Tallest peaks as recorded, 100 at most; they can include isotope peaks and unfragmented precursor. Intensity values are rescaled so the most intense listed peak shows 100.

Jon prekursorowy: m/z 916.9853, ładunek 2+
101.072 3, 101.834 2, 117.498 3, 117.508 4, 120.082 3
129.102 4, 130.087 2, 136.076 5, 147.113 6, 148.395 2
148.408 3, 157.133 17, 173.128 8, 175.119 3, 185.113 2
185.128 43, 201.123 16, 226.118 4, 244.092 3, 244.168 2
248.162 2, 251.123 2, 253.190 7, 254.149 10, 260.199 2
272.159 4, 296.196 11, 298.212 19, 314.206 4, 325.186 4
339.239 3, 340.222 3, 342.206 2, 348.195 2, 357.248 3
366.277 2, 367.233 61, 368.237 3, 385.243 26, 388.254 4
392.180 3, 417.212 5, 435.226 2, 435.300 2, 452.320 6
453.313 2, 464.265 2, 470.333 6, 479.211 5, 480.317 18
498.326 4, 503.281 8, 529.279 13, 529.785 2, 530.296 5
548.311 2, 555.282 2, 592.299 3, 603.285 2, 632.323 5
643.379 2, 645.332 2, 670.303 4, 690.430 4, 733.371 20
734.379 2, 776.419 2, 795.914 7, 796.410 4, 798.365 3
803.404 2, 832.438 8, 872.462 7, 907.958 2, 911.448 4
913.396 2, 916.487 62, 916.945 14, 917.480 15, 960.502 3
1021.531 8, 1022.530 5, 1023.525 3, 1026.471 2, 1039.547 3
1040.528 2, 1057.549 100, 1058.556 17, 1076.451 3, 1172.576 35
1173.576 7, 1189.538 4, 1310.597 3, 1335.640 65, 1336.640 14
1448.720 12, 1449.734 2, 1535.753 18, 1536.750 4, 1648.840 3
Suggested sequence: ALLSIYDPQVTEDQIK (prob. 0.99)
Intensity explained: 72%
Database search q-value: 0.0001
Annotated peaks: {"129.102": "y1-H2O", "130.087": "y1-NH3", "136.076": "imm. Y", "147.113": "y1", "157.133": "a2", "173.128": "int LS-CO", "185.128": "b2", "201.123": "int LS", "226.118": "int PQ", "244.092": "int DQ", "260.199": "y2", "296.196": "int LLS-H2O", "298.212": "b3", "314.206": "int LLS", "325.186": "int PQV", "357.248": "a4", "367.233": "b4-H2O", "368.237": "b4-H2O+i", "385.243": "b4", "388.254": "y3", "392.180": "int IYD", "470.333": "a5", "479.211": "int SIYD", "480.317": "b5-H2O", "498.326": "b5", "503.281": "y4", "529.279": "y9²⁺", "529.785": "y9²⁺+i", "632.323": "y5", "643.379": "b6-H2O", "670.303": "int PQVTED", "733.371": "y6", "734.379": "y6+i", "776.419": "b7", "832.438": "y7", "872.462": "y15-H2O²⁺", "960.502": "y8", "1039.547": "y9-H2O", "1040.528": "y9-NH3", "1057.549": "y9", "1058.556": "y9+i", "1172.576": "y10", "1173.576": "y10+i", "1335.640": "y11", "1336.640": "y11+i", "1448.720": "y12", "1449.734": "y12+i", "1535.753": "y13", "1536.750": "y13+i", "1648.840": "y14"}

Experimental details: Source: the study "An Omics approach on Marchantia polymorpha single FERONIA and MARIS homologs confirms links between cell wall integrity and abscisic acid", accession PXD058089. Organism of origin: Marchantia polymorpha. The sample: run type: fraction series; material: thallus with rhizoids; pooled conditions: Tak-1, Tak-2, Mpfer-1, Mpmri-1; extract: strong cation exchange fractionation; fraction: SCX fraction 6. Enzyme used for proteolysis: trypsin. Fragment spectra were generated by HCD and measured on Q Exactive Plus.